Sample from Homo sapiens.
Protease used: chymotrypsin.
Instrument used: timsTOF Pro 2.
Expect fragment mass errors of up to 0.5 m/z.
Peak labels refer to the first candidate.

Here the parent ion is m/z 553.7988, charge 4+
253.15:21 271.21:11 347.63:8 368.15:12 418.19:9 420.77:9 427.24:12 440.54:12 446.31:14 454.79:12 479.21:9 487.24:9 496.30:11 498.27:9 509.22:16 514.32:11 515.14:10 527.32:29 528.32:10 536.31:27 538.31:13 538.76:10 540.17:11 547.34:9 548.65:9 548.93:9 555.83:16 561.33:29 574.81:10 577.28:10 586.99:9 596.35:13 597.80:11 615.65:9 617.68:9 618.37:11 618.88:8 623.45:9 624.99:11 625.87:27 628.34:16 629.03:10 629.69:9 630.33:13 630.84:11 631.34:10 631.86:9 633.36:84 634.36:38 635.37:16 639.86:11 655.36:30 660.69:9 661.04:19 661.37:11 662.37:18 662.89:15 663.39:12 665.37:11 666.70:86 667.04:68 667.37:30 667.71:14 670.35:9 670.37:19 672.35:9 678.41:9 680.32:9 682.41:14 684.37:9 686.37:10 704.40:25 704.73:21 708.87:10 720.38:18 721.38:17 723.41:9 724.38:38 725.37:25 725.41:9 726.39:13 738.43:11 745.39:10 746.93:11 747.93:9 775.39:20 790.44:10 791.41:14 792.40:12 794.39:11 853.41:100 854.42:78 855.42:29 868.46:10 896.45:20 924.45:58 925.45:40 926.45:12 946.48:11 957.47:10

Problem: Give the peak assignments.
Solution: 536.31 = y4 | 633.36 = y5 | 720.38 = y6 | 791.41 = y7 | 630.33 = y12++ | 666.70 = y19+++ | 662.89 = b13++ | 746.93 = b15++ | 790.44 = b16++ | 896.45 = b8 or b18++

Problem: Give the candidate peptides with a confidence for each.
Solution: TLNVRVVNGKGEGPASPDRVF (prob. 0.99)

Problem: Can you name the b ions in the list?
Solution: b13, b15 and b16.

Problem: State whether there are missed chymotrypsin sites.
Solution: 1; cleavage was missed after L2.